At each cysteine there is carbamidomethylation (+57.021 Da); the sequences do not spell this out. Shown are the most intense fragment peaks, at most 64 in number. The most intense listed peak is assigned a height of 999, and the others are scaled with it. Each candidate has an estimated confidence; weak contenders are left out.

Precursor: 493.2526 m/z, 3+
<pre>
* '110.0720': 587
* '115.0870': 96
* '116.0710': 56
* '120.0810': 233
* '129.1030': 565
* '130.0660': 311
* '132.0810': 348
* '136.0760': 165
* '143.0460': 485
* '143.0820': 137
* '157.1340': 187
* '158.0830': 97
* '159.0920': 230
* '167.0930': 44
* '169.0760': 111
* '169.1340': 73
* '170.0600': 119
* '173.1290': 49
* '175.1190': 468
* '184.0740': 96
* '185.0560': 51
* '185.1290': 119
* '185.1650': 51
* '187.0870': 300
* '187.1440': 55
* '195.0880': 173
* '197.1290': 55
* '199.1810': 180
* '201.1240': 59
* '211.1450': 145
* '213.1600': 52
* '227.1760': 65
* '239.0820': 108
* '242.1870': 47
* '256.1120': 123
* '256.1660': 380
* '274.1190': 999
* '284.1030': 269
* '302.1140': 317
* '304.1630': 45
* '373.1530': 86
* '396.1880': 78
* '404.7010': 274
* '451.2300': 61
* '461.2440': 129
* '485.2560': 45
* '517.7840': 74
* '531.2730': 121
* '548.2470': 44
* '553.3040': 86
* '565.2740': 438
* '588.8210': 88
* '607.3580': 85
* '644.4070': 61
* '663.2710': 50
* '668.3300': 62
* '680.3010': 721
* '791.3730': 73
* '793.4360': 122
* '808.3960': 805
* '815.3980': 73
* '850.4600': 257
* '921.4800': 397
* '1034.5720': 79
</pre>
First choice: DWAALIKDNFER, 99%
PTMs: none; Chemical formula: C67H100N18O20; Precursor error: -0.1 ppm; Bond coverage: 10 of 11; Source protein: Glycogen debranching enzyme (NCU00743, Q7SED5); Location: 1339-1350; Species: Neurospora crassa; Precursor neutral mass: 1476.736 Da; Residues the ladder does not order: D1-W2
Matched peaks:
115.0870 → internal-AA-CO
120.0810 → imm. F
143.0820 → internal-AA
157.1340 → internal-AL-CO
159.0920 → imm. W
175.1190 → y1
185.1290 → internal-AL
199.1810 → internal-LI-CO
227.1760 → internal-LI
242.1870 → internal-IK
256.1660 → internal-AAL
274.1190 → a2
284.1030 → b2-H2O
302.1140 → b2
304.1630 → y2
373.1530 → b3
396.1880 → y6-NH3^2+
404.7010 → y6^2+
451.2300 → y3
461.2440 → y7^2+
517.7840 → y8^2+
548.2470 → y4-NH3
553.3040 → y9^2+
565.2740 → y4
588.8210 → y10^2+
663.2710 → y5-NH3
680.3010 → y5
791.3730 → y6-NH3
808.3960 → y6
921.4800 → y7
1034.5720 → y8

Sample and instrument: Taxon: Neurospora crassa. The digestion used trypsin. The instrument used was Q Exactive.